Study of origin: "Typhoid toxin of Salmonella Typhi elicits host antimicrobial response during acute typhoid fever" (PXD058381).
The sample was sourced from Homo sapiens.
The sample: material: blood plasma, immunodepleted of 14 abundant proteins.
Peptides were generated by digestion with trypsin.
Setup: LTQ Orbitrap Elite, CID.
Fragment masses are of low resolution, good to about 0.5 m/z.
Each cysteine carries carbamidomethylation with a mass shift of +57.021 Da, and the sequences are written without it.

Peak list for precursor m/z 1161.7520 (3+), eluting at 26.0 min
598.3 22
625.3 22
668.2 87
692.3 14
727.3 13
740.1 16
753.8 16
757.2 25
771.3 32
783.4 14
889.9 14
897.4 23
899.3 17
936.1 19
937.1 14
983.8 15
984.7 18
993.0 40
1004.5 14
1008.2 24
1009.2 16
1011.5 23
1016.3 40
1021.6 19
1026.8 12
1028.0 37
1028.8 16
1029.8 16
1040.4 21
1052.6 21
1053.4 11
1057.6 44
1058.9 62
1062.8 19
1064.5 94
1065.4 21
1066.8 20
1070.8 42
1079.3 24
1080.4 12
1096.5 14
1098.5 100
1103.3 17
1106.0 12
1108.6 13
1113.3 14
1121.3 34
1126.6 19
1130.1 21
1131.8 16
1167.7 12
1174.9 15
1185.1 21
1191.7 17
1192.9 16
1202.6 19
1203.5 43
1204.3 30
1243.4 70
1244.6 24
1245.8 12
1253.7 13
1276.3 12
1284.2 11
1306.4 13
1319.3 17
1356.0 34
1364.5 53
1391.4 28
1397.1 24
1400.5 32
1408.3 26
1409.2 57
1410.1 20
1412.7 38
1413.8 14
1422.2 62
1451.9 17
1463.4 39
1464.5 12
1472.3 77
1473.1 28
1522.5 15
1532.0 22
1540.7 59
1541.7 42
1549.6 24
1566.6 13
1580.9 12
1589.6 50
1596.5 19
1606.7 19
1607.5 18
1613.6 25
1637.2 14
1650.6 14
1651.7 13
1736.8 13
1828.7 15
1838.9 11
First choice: CDQHTDCYSCTANTNDCHWCNDHCVPR
Match probability: 99%
Next best: none close
Modifications: only the fixed ones; Theoretical neutral mass: 3482.2434 Da; Precursor error: -2.7 ppm; Intensity explained: 30%; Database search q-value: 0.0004; Species: Homo sapiens; Order taken from the database: C1-H4, T5-D6, S9-C10, T11-A12, T14-N15, D16-C17, H23-V25, P26-R27
Peak labels:
y5: 668.2
y23++: 1472.3
y9: 1243.4
y11 or y24++: 1540.7
y21++: 1364.5
y8: 1057.6
y15++: 993.0
b18++: 1121.3
b22++: 1408.3
b6: 757.2
b13: 1613.6
y17++: 1079.3
y9 iso1: 1244.6
y7: 897.4
b5-NH3: 625.3
b17++: 1052.6
y8-NH3: 1040.4
y14++: 936.1
b25++: 1606.7
y19++: 1202.6
b7-H2O: 899.3
b15: 1828.7
y6: 783.4
y20++: 1284.2